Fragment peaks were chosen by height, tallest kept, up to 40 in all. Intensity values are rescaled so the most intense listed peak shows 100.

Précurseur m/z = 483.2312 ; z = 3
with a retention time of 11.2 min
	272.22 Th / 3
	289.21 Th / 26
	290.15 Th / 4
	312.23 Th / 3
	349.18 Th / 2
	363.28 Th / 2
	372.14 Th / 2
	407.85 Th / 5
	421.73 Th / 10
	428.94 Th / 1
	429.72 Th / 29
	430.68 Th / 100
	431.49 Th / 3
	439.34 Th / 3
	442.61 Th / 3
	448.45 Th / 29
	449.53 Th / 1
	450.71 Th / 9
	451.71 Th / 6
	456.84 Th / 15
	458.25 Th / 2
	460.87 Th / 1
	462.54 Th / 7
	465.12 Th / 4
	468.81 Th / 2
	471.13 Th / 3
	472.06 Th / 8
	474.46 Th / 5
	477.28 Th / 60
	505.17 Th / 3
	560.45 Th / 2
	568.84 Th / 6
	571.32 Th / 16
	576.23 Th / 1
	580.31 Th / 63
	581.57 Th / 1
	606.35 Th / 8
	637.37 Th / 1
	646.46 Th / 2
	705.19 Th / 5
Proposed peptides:
* [TMT6plex]-SMQEHTTDNR, probability 99%
Theoretical neutral mass: 1446.6724 Da
Mass error: -0.5 ppm
Matched intensity: 50%
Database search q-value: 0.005
Protein: Synaptojanin-1 (Synj1, Q8CHC4)
Residues: 148-157
Marked peaks: 580.31 -> b8 2+; 477.28 -> p-H2O 3+; 448.45 -> b2; 289.21 -> y2; 571.32 -> b8-H2O 2+; 421.73 -> b5 2+; 606.35 -> y5; 472.06 -> b6 2+; 272.22 -> y2-NH3; 505.17 -> y4; 449.53 -> b2 isotope

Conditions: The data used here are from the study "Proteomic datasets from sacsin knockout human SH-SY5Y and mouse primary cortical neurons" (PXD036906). Organism(s): Mus musculus. Cleaved with trypsin. Acquired with CID fragmentation. Low-resolution MS/MS; allow 0.5 m/z on fragment masses.